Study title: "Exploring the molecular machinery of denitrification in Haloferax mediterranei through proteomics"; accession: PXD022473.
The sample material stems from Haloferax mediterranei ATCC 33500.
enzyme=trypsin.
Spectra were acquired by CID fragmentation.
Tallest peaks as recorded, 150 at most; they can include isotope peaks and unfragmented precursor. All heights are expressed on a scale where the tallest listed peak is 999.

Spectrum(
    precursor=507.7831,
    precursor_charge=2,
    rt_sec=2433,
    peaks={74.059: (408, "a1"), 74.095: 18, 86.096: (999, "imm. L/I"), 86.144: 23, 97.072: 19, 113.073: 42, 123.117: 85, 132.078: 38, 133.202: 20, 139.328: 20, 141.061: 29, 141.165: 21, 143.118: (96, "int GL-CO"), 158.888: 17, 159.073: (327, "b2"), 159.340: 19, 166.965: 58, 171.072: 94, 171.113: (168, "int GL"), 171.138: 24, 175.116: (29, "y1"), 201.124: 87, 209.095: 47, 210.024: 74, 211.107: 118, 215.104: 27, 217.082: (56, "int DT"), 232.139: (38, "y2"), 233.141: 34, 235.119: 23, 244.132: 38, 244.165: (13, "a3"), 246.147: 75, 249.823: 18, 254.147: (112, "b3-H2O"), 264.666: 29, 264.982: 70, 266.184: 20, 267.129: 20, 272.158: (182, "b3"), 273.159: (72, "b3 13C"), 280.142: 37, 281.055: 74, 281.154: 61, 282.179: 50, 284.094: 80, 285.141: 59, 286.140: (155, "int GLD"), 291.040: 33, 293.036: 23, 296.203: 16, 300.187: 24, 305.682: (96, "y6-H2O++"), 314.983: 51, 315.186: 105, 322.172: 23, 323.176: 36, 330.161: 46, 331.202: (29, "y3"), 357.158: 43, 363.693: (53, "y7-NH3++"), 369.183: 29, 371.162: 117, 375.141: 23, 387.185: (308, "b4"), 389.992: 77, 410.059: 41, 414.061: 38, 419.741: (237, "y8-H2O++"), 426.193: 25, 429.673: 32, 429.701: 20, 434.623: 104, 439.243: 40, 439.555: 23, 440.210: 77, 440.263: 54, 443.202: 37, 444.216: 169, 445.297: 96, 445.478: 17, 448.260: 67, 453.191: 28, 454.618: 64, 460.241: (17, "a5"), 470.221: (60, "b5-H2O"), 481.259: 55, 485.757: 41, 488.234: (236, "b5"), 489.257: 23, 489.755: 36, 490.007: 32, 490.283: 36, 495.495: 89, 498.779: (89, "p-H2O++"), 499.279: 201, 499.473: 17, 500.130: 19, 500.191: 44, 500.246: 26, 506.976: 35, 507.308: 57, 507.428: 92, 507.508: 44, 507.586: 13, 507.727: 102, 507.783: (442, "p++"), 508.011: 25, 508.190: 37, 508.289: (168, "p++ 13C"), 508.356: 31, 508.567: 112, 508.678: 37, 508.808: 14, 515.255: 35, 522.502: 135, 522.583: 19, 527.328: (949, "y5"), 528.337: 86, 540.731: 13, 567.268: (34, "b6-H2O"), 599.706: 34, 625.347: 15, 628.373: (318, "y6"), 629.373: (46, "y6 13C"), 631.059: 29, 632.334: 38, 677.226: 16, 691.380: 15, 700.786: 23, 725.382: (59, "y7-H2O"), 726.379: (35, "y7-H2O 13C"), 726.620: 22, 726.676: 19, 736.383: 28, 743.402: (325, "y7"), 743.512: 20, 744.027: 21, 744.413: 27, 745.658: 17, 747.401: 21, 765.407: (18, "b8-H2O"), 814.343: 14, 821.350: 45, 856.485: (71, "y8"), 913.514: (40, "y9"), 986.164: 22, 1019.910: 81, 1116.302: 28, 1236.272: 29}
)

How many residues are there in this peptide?
10 amino acid residues.

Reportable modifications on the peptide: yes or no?
No, none to report.

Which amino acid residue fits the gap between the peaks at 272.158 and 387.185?
The step is 115.027; aspartate (D) has residue mass 115.027 and matches it.

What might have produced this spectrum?
#1 TGLDTPVVGR, 99%

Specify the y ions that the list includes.
y1, y2, y3, y5, y6, y7, y8 and y9.

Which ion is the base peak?
It is imm. L/I at m/z 86.096: the immonium ion of leucine or isoleucine.

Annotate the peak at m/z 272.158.
For m/z 272.158, the assignment is b3: the first 3 residues (TGL), charge 1+.